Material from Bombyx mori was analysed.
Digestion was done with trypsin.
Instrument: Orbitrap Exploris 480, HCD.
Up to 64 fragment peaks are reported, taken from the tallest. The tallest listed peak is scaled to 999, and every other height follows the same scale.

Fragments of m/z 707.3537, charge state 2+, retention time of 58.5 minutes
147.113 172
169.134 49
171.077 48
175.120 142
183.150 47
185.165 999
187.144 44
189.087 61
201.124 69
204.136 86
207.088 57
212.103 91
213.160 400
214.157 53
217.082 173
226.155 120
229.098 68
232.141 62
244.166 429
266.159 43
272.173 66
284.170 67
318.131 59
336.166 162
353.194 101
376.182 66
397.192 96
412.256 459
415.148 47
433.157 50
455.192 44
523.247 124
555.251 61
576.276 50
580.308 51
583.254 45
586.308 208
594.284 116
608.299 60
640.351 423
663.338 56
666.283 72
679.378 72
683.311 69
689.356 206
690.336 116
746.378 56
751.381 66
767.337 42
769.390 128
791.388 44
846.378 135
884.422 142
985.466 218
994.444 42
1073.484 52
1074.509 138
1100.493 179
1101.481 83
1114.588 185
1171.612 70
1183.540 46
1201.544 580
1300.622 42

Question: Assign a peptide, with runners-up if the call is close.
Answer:
1) LVTDTDEPMPAPK 0.99

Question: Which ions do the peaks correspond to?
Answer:
- 147.113: y1
- 185.165: a2
- 189.087: TD-CO internal
- 201.124: VT internal
- 213.160: b2
- 217.082: TD internal
- 226.155: y2-H2O
- 244.166: y2
- 318.131: TDT internal
- 397.192: PMPA internal
- 412.256: y4
- 433.157: TDTD internal
- 640.351: y6
- 751.381: y7-H2O
- 769.390: y7
- 884.422: y8
- 985.466: y9
- 1100.493: y10
- 1183.540: y11-H2O
- 1201.544: y11
- 1300.622: y12

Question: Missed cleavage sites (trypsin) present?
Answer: The peptide contains none.

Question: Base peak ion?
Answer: m/z 185.165, ion a2, the first 2 residues (LV), charge 1+, minus CO.

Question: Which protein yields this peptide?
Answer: SUMO-activating enzyme subunit (A0A8R1WL23), residues 536 to 548.